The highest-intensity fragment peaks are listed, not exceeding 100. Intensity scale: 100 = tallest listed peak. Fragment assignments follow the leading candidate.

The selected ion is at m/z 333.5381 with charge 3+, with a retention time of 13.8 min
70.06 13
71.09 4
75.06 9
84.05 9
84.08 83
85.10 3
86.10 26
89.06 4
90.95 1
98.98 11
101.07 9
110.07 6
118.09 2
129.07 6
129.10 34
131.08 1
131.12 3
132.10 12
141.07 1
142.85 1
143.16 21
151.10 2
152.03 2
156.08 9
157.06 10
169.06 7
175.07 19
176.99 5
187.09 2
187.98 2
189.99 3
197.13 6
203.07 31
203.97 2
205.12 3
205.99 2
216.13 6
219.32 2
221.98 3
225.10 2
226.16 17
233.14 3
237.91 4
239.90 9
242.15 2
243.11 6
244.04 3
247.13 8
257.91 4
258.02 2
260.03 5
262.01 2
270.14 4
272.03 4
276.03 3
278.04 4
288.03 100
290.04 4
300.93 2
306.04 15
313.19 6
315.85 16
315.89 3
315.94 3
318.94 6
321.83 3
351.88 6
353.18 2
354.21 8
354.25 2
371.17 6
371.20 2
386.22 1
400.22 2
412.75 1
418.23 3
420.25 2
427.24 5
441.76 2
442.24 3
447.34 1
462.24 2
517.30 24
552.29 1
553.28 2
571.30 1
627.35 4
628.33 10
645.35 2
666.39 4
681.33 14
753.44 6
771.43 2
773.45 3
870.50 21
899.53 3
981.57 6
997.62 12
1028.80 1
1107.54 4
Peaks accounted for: y1 +V at 118.09, y2 +S at 205.12, y4 +SK at 420.25, y5 +P at 517.30, y6 +Q at 645.35, y7 +K at 773.45, y8 +P at 870.50, b2 +KP at 226.16, b3 +K at 354.25, b6 +QPS at 666.39, y6-H2O at 627.35, y6-NH3 at 628.33, y8-NH3 2+ at 427.24, b4-NH3 2+ at 233.14, P immonium at 70.06, Q-NH3 immonium at 84.05, K-NH3 immonium at 84.08, Q immonium at 101.07
Candidates: {"KPKQPSKSV": "90%"}
Mods: none; Chemical formula: C44H79N13O13; Calculated mass: 997.5920 Da; Precursor mass error: +0.4 ppm; Intensity explained: 28%; Bond coverage: 8 of 8; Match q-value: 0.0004; Protein: Protein bicaudal C homolog 1 (BICC1, Q9H694); Location: 387-395; Organism: Homo sapiens; Order not fixed by the main ion series: none

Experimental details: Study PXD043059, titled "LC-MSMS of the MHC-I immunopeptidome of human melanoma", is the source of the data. Sampled organism(s): Homo sapiens. Sample details: extract: MHC class I immunoprecipitated peptides. These peptides were analyzed without prior protease digestion. The experiment used orbitrap as its mass spectrometer.